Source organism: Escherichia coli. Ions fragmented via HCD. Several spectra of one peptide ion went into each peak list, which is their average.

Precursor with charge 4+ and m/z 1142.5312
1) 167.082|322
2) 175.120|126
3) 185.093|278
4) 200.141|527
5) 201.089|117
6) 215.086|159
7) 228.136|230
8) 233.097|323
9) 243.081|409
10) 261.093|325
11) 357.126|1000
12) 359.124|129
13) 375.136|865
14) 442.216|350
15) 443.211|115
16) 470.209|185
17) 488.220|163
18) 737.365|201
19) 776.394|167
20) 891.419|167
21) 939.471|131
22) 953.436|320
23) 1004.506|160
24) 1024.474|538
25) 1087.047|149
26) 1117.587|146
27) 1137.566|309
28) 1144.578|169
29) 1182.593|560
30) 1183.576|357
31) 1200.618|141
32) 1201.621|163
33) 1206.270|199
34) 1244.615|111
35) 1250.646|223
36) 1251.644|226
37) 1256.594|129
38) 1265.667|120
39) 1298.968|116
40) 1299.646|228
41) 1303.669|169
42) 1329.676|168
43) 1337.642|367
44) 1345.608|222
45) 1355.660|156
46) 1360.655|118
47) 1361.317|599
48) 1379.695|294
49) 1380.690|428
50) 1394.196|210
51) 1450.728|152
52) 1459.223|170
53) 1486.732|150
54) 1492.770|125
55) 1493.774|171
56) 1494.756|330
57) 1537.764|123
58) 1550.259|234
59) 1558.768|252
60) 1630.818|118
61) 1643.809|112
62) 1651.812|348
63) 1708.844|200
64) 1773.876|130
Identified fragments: y1 +R 175.120, y6 737.365, y8 +SE 953.436, y9 +A 1024.474, y10 +I 1137.566, y11 +L 1250.646, y12 +E 1379.695, y13 +I 1492.770, y18(2+) 1087.047, y20(2+) +KV 1200.618, y24(2+) 1459.223, y25(2+) +A 1494.756, y26(2+) +Q 1558.768, y27(2+) +W 1651.812, y34(3+) 1360.655, b2 +EM 261.093, b3 +N 375.136, b4 +I 488.220, y24-NH3(2+) 1450.728, y26-NH3(2+) 1550.259, b2-H2O 243.081, b3-H2O 357.126, b4-H2O 470.209, a2 233.097, int SP-H2O 167.082, int SP 185.093, int NI-CO 200.141, int AE 201.089, int NI 228.136, y11 M+1 1251.644, y12 M+1 1380.690, y13 M+1 1493.774
Assignment: EMNIADYDAELWQAMEQEKVRQ[Deamidated]EEHIELIASENYTSPR 75%; alternatively EMNIADYDAELWQAMEQEKVR[Deamidated]QEEHIELIASENYTSPR 5%; alternatively EMNIADYDAELWQAMEQ[Deamidated]EKVRQEEHIELIASENYTSPR 5%
Positional isomers that this scan does not fully resolve.
Source protein: Serine hydroxymethyltransferase (glyA, P0A825) | Position in protein: 5-42